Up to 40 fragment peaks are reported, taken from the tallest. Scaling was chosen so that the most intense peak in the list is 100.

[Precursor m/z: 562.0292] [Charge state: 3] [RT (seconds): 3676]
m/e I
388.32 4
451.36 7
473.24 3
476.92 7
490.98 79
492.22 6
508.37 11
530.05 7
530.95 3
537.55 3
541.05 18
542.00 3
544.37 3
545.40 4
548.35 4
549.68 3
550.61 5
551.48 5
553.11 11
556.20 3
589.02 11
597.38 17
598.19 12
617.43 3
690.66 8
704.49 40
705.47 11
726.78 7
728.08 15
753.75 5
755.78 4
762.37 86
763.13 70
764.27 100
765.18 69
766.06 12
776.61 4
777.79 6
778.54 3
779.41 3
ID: [+304.2071]-WGK[+304.2071]PVGK[+304.2071]
Confidence: 95%
Molecular formula: C61[13C]21H133N13[15N]6O17
Precursor error: +0.3 ppm
Bonds covered: 5 of 6
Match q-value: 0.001
Protein's organism: Rattus norvegicus
Annotation: 451.36 (y1); 490.98 (b3^2+); 508.37 (y2); 548.35 (b2); 589.02 (b5^2+); 597.38 (y6^2+); 617.43 (b6^2+); 704.49 (y4); 705.47 (y4 13C)

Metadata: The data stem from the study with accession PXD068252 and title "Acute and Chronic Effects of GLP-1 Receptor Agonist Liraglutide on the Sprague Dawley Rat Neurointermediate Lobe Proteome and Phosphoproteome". Sample origin: Rattus norvegicus. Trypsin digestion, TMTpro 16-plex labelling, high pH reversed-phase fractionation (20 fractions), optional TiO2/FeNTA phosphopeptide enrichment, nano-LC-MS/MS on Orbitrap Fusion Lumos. Sample details: material: neurointermediate lobe of pituitary; strain: Sprague Dawley; fraction: 12. Digestion: trypsin. Spectra were recorded on Orbitrap Fusion Lumos using CID fragmentation. Fragment tolerance: 0.5 m/z.